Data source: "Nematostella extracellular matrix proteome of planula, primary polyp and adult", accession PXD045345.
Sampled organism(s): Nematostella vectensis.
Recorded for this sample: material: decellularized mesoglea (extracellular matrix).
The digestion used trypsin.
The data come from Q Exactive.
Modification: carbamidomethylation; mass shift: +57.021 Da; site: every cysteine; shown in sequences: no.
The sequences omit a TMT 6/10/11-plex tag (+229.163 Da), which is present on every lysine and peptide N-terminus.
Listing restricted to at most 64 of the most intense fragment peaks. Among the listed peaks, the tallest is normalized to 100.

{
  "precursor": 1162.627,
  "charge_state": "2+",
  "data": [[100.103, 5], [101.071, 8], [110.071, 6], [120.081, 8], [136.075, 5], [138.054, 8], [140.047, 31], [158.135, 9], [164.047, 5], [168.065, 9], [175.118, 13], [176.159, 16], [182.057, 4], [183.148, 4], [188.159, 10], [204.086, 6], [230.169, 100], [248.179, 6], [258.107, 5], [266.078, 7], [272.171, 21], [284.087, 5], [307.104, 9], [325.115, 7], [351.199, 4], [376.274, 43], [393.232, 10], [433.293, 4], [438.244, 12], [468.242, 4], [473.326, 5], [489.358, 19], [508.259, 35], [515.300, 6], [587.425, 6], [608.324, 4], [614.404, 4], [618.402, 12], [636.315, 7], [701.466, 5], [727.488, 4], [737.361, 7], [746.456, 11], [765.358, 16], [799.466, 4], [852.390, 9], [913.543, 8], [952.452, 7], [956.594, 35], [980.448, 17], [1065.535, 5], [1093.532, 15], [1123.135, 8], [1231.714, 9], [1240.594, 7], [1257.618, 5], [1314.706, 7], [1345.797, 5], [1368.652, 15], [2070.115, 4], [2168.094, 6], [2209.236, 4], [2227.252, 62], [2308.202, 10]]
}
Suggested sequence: YDQESQIFQPIQELK
Match probability: 99%
Mods: only the fixed ones; Elemental formula: C100[13C]8H168N22[15N]2O32; Calculated mass: 2323.2466 Da; Bond coverage: 13 of 14; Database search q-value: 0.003; Residues the ladder does not order: P10-I11
Fragment assignments: 230.169 cleaved tag | 376.274 y1 | 508.259 b2 | 956.594 y6 | 489.358 y2 | 980.448 b6 | 765.358 b4 | 1093.532 b7 | 1368.652 b9 | 618.402 y3 | 746.456 y4 | 393.232 b1 | 852.390 b5 | 1231.714 y8 | 120.081 imm(F) | 101.071 imm(Q) | 952.452 a6 | 636.315 b3 | 1240.594 b8 | 737.361 a4 | 1065.535 a7 | 136.075 imm(Y) | 468.242 int PIQE | 608.324 a3